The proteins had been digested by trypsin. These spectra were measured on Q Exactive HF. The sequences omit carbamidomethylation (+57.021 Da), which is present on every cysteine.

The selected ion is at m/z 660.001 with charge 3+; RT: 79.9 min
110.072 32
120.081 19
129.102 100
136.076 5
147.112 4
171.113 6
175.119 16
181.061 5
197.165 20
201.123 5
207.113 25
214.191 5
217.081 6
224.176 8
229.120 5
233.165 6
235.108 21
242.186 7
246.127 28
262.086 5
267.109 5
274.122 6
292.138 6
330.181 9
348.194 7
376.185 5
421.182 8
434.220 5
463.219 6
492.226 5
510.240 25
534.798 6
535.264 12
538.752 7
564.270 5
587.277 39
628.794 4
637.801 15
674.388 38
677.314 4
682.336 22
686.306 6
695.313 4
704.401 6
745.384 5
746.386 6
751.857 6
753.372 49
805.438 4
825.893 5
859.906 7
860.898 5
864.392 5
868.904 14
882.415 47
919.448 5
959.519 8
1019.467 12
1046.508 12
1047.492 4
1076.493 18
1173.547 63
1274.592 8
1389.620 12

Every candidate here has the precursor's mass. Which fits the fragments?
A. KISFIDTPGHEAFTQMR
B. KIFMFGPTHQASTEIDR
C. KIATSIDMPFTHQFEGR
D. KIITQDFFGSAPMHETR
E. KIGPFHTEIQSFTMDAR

A, peptide KISFIDTPGHEAFTQMR.

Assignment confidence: 99%
Marked peaks: [(1173.55, "y10+"), (753.37, "y6+"), (882.42, "y7+"), (587.28, "y10++"), (110.07, "imm H"), (510.24, "y8++"), (207.11, "int(SF-CO)"), (682.34, "y5+"), (235.11, "int(SF)"), (120.08, "imm F"), (1076.49, "y9+"), (175.12, "y1+"), (637.80, "y11++"), (868.90, "y15++"), (1389.62, "y12+"), (535.26, "y4+"), (1019.47, "y8+"), (330.18, "int(ISF-H2O)"), (1274.59, "y11+"), (959.52, "b9+"), (224.18, "b2-H2O+"), (421.18, "int(PGHE)"), (242.19, "b2+"), (538.75, "y9++"), (859.91, "y15-H2O++"), (348.19, "int(ISF)"), (463.22, "int(SFID)"), (292.14, "int(PGH)"), (704.40, "b6+"), (751.86, "y13++"), (686.31, "y12-H2O++"), (217.08, "int(DT)"), (267.11, "int(HE)"), (214.19, "a2+"), (376.19, "int(FID)"), (434.22, "y3+"), (229.12, "int(ID)"), (201.12, "int(IS)"), (695.31, "y12++"), (805.44, "b7+"), (628.79, "y11-H2O++")]